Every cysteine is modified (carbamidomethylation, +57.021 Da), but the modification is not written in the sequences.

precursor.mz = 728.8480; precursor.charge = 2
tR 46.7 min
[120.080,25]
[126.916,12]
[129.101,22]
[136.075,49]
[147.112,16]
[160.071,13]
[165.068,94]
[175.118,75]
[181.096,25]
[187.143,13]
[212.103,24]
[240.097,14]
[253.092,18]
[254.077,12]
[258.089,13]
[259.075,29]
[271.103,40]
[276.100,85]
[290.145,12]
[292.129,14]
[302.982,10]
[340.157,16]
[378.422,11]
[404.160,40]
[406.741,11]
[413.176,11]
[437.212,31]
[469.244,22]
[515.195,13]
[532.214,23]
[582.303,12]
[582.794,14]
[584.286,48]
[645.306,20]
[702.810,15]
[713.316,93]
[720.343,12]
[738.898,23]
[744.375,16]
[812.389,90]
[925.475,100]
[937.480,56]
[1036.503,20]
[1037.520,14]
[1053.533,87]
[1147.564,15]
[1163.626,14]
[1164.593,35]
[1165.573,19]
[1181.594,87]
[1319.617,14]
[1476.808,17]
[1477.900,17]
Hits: {"M[Oxidation]QQQLVEFFDR": "99%"}
Formula: C64H97N17O20S; Calculated mass: 1455.6816 Da; Precursor error: -0.1 ppm; Cleavages seen: 9 of 10; From protein: Exonuclease mut-7 (mut-7, P34607); Position in protein: 207-217; Observed mass: 1455.681 Da; Order not shown by the fragments: M1-Q2
Peak labels:
120.080  imm(F)
175.118  y1
212.103  b2-CH4SO
258.089  b2-H2O
259.075  b2-NH3
276.100  b2
290.145  y2
340.157  b3-CH4SO
404.160  b3
437.212  y3
515.195  b4-NH3
532.214  b4
582.303  y9-H2O++
582.794  y9-NH3++
584.286  y4
645.306  b5
713.316  y5
720.343  prec-NH3++
744.375  b6
812.389  y6
925.475  y7
1036.503  y8-NH3
1053.533  y8
1181.594  y9

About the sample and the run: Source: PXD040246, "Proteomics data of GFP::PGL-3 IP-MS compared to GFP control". The sample under study is from Caenorhabditis elegans. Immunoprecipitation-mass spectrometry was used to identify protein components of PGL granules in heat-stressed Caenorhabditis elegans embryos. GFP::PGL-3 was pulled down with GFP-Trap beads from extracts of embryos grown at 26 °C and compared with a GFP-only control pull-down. Sample conditions: material: embryos; treatment: heat stress (26 °C); extract: GFP-Trap immunoprecipitation. Digest: trypsin. Run on Orbitrap Exploris 480, fragmented with HCD.